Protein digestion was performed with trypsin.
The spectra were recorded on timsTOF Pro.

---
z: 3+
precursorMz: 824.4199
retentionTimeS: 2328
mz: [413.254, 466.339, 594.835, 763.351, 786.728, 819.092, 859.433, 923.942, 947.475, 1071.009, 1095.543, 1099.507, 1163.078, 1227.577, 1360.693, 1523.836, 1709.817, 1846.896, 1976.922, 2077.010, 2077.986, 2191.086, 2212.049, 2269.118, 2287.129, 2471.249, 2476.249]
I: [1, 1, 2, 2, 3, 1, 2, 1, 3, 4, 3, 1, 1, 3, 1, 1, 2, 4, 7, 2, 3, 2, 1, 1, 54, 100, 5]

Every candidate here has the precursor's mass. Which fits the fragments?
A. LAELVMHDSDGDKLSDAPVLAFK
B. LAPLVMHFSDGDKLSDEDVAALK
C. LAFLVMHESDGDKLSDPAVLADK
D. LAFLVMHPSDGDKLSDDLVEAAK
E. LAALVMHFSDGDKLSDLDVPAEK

Choice B (LAPLVMHFSDGDKLSDEDVAALK).

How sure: 99%
Peaks accounted for:
m/z 594.835: y11++
m/z 786.728: y22+++
m/z 923.942: y17++
m/z 947.475: y9
m/z 1071.009: b20++
m/z 1095.543: y20++
m/z 1163.078: b22++
m/z 1360.693: y13
m/z 1709.817: y16
m/z 1846.896: y17
m/z 2077.010: y19
m/z 2212.049: b21
m/z 2269.118: y21-H2O
m/z 2287.129: y21
m/z 2471.249: p